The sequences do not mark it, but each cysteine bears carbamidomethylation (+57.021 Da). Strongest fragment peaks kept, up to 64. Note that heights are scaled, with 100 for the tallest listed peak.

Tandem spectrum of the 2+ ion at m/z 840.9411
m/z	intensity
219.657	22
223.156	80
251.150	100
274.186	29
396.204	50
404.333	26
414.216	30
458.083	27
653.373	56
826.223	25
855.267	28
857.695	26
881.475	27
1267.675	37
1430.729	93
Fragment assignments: [(223.16, "a2"), (251.15, "b2"), (274.19, "y2"), (396.20, "b3-H2O"), (414.22, "b3"), (653.37, "y5"), (881.48, "y7"), (1267.68, "y10"), (1430.73, "y11")]
Best match: HLYTK(+42.01)DIDIHEVR, very likely
Modifications: acetylation on K5; Chemical formula: C75H117N21O23; Intensity explained: 77%; Bond coverage: 5 of 12; Protein's organism: Homo sapiens

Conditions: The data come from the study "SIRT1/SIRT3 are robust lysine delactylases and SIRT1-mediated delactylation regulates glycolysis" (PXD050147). The specimen is from Homo sapiens. The study asks whether the sirtuins SIRT1 and SIRT3 remove lysine lactylation (Kla) and which proteins they target. Proteins from wild-type, SIRT1 knockout and SIRT3 knockout HepG2 cells were digested, and lactylated or acetylated peptides were enriched with pan-specific antibodies and quantified. Experimental condition: strain: HepG2; material: cells; health: hepatoblastoma; genotype: wild type; extract: lysine acetylation peptide enrichment (pan anti-Kac). Enzymatic digestion was performed using trypsin. Which instrument and fragmentation? Q Exactive HF and HCD.